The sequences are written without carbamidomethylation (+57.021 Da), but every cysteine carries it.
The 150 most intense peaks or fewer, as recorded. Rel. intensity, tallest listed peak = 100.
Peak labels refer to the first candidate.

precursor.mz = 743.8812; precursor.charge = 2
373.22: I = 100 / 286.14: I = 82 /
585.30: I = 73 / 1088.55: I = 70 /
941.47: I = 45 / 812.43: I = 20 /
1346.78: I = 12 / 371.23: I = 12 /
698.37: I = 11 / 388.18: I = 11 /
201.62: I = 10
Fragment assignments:
| m/z | ion |
|---|---|
| 373.22 | y3 |
| 585.30 | y5 |
| 698.37 | y6 |
| 812.43 | y7 |
| 941.47 | y8 |
| 1088.55 | y9 |
| 286.14 | b3 |
Assignment: LGDLFENLPDPTR
Reliability: 99%
Modifications: none
Monoisotopic mass: 1485.7464 Da
Error: +1.0 ppm
Explained intensity: 90%
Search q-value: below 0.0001
From protein: Endolytic murein transglycosylase (mltG, A0A4Y4B5A2)
Precursor neutral mass: 1485.748 Da
Stretches of unproven order: L1-D3, P9-D10, P11-R13

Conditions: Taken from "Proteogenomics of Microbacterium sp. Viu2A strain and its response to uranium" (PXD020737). Sample source (organism): Microbacterium sp. Recorded for this sample: strain: Viu2A. The proteins had been digested by trypsin. Acquisition was done on Q Exactive HF.